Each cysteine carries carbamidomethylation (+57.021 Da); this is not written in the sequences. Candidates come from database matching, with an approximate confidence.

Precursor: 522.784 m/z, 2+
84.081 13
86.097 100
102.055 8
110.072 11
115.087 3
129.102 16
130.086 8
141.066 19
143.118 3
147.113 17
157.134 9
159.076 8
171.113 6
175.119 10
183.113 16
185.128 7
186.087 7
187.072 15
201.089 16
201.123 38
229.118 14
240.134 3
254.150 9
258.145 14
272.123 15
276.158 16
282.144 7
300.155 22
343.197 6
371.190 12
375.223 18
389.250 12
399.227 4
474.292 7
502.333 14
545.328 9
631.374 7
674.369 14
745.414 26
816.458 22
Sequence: ADLAEAVVEK
P(correct): 99%
Mods: none | Matched intensity: 76% | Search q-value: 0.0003 | From protein: Integration host factor subunit alpha (ihfA, A0A1I7NE67) | Residues: 9-18 | Measured neutral mass: 1043.553 Da | Order not fixed by the main ion series: A1-D2
Matched peaks:
| m/z | ion |
|---|---|
| 84.081 | K-NH3 immonium |
| 86.097 | L/I immonium |
| 102.055 | E immonium |
| 129.102 | y1-H2O |
| 130.086 | y1-NH3 |
| 143.118 | internal-AV-CO |
| 147.113 | y1 |
| 157.134 | internal-LA-CO |
| 159.076 | a2 |
| 171.113 | internal-AV |
| 185.128 | internal-LA |
| 187.072 | b2 |
| 201.089 | internal-AE |
| 201.123 | internal-DL-CO |
| 229.118 | internal-DL |
| 258.145 | y2-H2O |
| 272.123 | internal-AEA |
| 276.158 | y2 |
| 282.144 | b3-H2O |
| 300.155 | b3 |
| 343.197 | a4 |
| 371.190 | b4 |
| 375.223 | y3 |
| 474.292 | y4 |
| 545.328 | y5 |
| 674.369 | y6 |
| 745.414 | y7 |

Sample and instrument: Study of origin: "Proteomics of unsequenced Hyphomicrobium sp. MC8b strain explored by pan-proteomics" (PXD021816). The sample is from Hyphomicrobium sp. MC8b. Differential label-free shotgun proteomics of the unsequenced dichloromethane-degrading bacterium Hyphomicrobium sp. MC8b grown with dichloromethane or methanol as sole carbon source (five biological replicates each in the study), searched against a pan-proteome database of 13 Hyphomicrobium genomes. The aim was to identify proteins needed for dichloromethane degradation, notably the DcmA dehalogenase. Recorded for this sample: strain: MC8b; material: cells; medium: mineral minimal medium; time: exponential phase; genome: PRJEB40967. Cleaved with trypsin. Run on Q Exactive HF.